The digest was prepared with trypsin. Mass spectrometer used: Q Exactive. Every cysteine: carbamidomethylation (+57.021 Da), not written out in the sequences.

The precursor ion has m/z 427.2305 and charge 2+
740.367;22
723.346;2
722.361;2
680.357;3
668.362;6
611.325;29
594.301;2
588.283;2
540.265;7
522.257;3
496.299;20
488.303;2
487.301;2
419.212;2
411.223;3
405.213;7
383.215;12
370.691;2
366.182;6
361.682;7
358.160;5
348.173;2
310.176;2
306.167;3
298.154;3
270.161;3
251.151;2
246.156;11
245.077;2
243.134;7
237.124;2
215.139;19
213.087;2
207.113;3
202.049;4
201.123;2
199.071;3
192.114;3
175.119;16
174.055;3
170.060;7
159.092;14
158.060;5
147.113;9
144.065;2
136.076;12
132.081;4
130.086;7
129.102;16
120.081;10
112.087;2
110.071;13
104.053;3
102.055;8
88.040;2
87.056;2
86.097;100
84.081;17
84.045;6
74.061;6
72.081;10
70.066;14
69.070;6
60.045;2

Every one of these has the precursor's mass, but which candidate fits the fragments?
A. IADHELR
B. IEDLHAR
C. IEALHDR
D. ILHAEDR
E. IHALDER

B: IEDLHAR.

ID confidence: confident, 98%
Marked peaks: 84.045 [immonium E-H2O]; 86.097 [immonium L/I]; 88.040 [immonium D]; 102.055 [immonium E]; 110.071 [immonium H]; 112.087 [immonium R-NH3]; 175.119 [y1]; 215.139 [a2]; 243.134 [b2]; 245.077 [internal ED]; 246.156 [y2]; 251.151 [internal LH]; 306.167 [y5++]; 358.160 [b3]; 361.682 [y6-H2O++]; 370.691 [y6++]; 383.215 [y3]; 496.299 [y4]; 594.301 [y5-NH3]; 611.325 [y5]; 722.361 [y6-H2O]; 723.346 [y6-NH3]; 740.367 [y6]